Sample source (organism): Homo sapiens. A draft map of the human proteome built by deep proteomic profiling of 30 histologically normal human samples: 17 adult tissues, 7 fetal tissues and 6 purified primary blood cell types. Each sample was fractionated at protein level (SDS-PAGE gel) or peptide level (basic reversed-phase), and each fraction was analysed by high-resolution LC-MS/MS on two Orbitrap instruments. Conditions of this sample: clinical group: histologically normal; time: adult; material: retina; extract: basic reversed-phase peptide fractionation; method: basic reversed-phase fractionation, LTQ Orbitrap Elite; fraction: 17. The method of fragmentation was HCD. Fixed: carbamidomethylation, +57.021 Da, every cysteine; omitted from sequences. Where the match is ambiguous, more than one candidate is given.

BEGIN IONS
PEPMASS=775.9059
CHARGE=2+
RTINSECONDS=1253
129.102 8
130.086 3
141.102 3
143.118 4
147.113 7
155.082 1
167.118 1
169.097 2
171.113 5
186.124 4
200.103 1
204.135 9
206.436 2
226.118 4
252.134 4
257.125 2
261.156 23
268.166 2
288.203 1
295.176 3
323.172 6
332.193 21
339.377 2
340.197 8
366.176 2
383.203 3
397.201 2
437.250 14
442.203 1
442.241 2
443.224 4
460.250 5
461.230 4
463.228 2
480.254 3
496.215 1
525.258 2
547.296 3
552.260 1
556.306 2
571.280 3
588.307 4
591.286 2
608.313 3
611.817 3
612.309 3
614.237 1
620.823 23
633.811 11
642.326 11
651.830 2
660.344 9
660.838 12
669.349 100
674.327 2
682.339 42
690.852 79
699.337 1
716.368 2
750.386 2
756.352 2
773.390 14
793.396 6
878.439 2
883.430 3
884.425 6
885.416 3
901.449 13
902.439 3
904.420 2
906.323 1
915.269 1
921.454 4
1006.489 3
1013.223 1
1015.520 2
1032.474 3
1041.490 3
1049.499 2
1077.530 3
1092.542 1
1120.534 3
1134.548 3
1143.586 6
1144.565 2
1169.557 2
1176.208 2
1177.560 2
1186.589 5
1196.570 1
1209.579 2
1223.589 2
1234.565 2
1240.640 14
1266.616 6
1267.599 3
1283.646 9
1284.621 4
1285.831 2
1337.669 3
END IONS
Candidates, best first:
  VAPPGAR[Deamidated]QGQQQAGGK (confidence 95%)
Calculated mass: 1549.7961 Da
Mass error: +0.7 ppm
Share of listed intensity explained: 53%
Bond coverage: 12 of 15
Source protein: Heterogeneous nuclear ribonucleoprotein U (HNRNPU, Q00839)
Position in protein: 198-213
Organism: Homo sapiens
Residues the ladder does not order: V1-A2, G5-R7
Peak assignments: 129.10 (y1-H2O); 130.09 (y1-NH3); 141.10 (AP-CO internal); 143.12 (a2); 147.11 (y1); 155.08 (PG internal); 169.10 (AP internal); 171.11 (b2); 186.12 (y2-H2O); 200.10 (QA internal); 204.14 (y2); 226.12 (PGA internal); 252.13 (PPG internal); 257.13 (QQ internal); 261.16 (y3); 268.17 (b3); 323.17 (APPG internal); 332.19 (y4); 383.20 (PGAR[Deamidated] internal); 442.20 (QGQQ internal); 443.22 (y5-NH3); 460.25 (y5); 480.25 (PPGAR[Deamidated] internal); 571.28 (y6-NH3); 588.31 (y6); 608.31 (PPGAR[Deamidated]Q internal); 633.81 (y13-NH3²⁺); 642.33 (y13²⁺); 682.34 (y14-NH3²⁺); 690.85 (y14²⁺); 699.34 (y7-NH3); 716.37 (y7); 773.39 (y8); 884.43 (y9-NH3); 901.45 (y9); 1169.56 (y12-NH3); 1186.59 (y12); 1266.62 (y13-NH3); 1283.65 (y13)